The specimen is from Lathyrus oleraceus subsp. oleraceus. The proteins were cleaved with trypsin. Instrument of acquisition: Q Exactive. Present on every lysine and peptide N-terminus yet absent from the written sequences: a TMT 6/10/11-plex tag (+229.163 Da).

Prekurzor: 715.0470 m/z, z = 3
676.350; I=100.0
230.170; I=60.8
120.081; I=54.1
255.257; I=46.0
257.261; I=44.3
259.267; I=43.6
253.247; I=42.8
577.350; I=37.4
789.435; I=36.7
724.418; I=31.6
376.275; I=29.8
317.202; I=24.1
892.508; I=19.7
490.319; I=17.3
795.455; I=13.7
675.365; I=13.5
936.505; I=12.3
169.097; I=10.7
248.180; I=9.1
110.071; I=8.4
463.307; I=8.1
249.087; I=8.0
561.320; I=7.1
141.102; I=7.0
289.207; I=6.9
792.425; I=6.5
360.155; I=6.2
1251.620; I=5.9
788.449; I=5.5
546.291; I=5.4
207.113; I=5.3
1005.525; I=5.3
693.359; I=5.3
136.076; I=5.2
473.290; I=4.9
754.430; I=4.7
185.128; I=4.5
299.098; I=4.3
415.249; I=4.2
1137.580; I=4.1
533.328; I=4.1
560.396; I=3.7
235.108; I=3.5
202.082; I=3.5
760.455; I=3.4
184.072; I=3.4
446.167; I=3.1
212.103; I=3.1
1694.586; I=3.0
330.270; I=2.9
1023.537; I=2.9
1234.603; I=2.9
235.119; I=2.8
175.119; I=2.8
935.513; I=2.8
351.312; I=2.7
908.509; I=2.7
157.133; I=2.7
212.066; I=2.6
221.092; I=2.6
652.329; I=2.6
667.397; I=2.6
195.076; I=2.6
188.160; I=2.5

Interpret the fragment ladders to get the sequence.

Precursor neutral mass is 2142.119 Da (m/z 715.0470, charge state 3+).

The y ions, taken from the C-terminus, build up from water plus a proton (19.018):
y1 376.275: +357.257 = K(+229.16)
y2 490.319: +114.044 = N
y3 577.350: +87.031 = S
y4 724.418: +147.068 = F
y5 795.455: +71.037 = A
y6 892.508: +97.053 = P
Going from the last y ion to the whole peptide (MH+): 1250.62 = an unread stretch

b series from the N-terminal end, starting value H+ (1.007):
b1 317.202: +316.195 = S with the terminal +229.16
b3 561.320: +244.118 = perhaps F + P, or L/I + M (order unknown)
b4 676.350: +115.030 = possibly D
b5 789.435: +113.085 = L/I
b6 936.505: +147.070 = F
b7 1023.537: +87.032 = S
b8 1137.580: +114.043 = N
b9 1251.620: +114.040 = N

Putting the steps together: S[244.118][115.030]LFSNNPAFSNK. This is not a full sequence. Read L as L or I.

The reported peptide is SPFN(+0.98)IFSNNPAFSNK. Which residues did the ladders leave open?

PF weighs 244.121, for the gap of 244.118.
N(+0.98) weighs 115.027, for the gap of 115.030.
The peptide's calculated mass is 2142.115 Da.

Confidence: 0.98
Fragment ions: y1 (376.28), y2 (490.32), y3 (577.35), y4 (724.42), y5 (795.46), y6 (892.51), b1 (317.20), b3 (561.32), b4 (676.35), b5 (789.44), b6 (936.51), b7 (1023.54), b8 (1137.58), b9 (1251.62), y2-NH3 (473.29), b7-H2O (1005.53), b9-NH3 (1234.60), a1 (289.21), a3 (533.33), a6 (908.51), int. PA-CO (141.10), int. PA (169.10), int. SN-H2O (184.07), int. SN (202.08), int. FS-CO (207.11), int. NP (212.10), int. FS (235.11), int. PFN(+0.98) (360.16), F immonium (120.08), whole tag (230.17)